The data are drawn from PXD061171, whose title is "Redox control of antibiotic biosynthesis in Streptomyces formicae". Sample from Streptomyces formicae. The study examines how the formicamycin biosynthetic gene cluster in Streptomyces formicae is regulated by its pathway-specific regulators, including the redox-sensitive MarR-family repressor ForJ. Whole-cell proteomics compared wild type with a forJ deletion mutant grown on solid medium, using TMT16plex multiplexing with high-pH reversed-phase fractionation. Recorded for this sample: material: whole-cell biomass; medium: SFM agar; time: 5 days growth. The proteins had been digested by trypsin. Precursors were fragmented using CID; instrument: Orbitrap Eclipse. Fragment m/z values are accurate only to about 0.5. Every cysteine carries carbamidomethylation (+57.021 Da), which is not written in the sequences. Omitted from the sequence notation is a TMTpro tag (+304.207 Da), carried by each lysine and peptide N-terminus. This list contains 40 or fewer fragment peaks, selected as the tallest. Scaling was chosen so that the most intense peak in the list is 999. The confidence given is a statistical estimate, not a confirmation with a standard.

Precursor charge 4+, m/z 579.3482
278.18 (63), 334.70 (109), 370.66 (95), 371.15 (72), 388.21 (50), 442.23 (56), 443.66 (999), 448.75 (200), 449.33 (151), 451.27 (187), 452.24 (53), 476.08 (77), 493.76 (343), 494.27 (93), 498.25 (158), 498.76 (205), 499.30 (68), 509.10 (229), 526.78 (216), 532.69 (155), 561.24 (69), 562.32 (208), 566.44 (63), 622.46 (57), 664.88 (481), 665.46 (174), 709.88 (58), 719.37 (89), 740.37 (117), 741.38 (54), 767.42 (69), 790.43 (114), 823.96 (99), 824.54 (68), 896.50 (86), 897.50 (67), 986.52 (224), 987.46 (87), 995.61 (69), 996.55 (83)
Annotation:
  719.37 y7
  790.43 y8
  986.52 y10
  493.76 y10^2
  709.88 y11^2
  767.42 y12^2
  823.96 y13^2
  442.23 b1
  278.18 b2^2
  334.70 b3^2
  896.50 b5
  448.75 b5^2
  664.88 b6^2
  509.10 b8^3
  532.69 b9^3
  987.46 y10 isotope
Likeliest peptide: HLLLDKPVATSVEGAR 99%
Elemental formula: C91[13C]14H178N24[15N]4O29
Error: -1.2 ppm
Share of listed intensity explained: 42%
Cleavages seen: 8 of 15
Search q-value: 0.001
Taxon: Streptomyces formicae
Observed mass: 2313.364 Da
Order not shown by the fragments: P7-V8, T10-R16